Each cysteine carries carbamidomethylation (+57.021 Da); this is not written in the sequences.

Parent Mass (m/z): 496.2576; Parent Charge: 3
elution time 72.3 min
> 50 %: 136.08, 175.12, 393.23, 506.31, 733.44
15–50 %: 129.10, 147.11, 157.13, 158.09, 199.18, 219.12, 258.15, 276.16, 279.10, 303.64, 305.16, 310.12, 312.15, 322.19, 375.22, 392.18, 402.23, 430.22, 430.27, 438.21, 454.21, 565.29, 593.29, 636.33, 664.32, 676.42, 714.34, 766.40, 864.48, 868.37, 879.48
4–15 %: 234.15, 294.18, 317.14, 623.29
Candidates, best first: {"KDGHANMGGILAFR": 0.99}
Mass error: -0.1 ppm | Matched intensity: 42% | Bond coverage: 9 of 13 | Organism: Fusobacterium nucleatum | Measured neutral mass: 1485.751 Da
What each peak is: 175.12 = y1, 322.19 = y2, 393.23 = y3, 506.31 = y4, 676.42 = y6, 733.44 = y7, 864.48 = y8, 438.21 = b4, 623.29 = b6, 312.15 = b6²⁺, 868.37 = b9, 158.09 = y1-NH3, 305.16 = y2-NH3, 303.64 = b6-NH3²⁺, 310.12 = internal-DGH

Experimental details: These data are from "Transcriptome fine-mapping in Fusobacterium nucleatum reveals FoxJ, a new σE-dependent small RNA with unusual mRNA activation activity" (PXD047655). Taxon: Fusobacterium nucleatum subsp. nucleatum ATCC 23726. Gel band excision with in-gel trypsin digestion, or reduction/alkylation, acetone precipitation, Lys-C/trypsin digestion of total protein; nanoLC-MS/MS on Orbitrap Fusion ETD with EASY-nLC 1000; MaxQuant label-free quantification. Sample conditions: strain: ATCC 23726; material: cells; genome: NZ_CP028109.1. Digestion: trypsin. Tandem mass spectra were obtained on Orbitrap Fusion by means of HCD fragmentation.